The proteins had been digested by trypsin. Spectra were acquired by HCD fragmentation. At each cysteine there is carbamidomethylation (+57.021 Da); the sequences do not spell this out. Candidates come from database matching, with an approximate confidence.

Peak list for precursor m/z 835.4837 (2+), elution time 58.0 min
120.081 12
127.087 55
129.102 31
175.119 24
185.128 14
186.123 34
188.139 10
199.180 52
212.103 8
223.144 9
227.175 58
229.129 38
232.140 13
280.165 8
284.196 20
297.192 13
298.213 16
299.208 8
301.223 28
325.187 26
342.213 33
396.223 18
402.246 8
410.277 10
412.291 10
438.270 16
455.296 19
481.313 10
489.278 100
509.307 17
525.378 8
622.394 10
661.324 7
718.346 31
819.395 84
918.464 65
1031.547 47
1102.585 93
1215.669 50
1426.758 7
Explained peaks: y1 175.119 | internal-IA 185.128 | a2 199.180 | b2 227.175 | internal-GK[Carbamyl] 229.129 | y2 232.140 | b3 284.196 | internal-IAL 298.213 | internal-LGK[Carbamyl] 342.213 | y4 402.246 | b4-NH3 438.270 | b4 455.296 | y5 489.278 | b6-NH3 622.394 | y7 661.324 | y8 718.346 | y9 819.395 | y10 918.464 | y11 1031.547 | y12 1102.585 | y13 1215.669 | y15-NH3 1426.758
Proposed sequence: LLGK[Carbamyl]IALVTGGDSGIGR
Certainty: 45%
Not ruled out: LIGK[Carbamyl]IALVTGGDSGIGR, 45%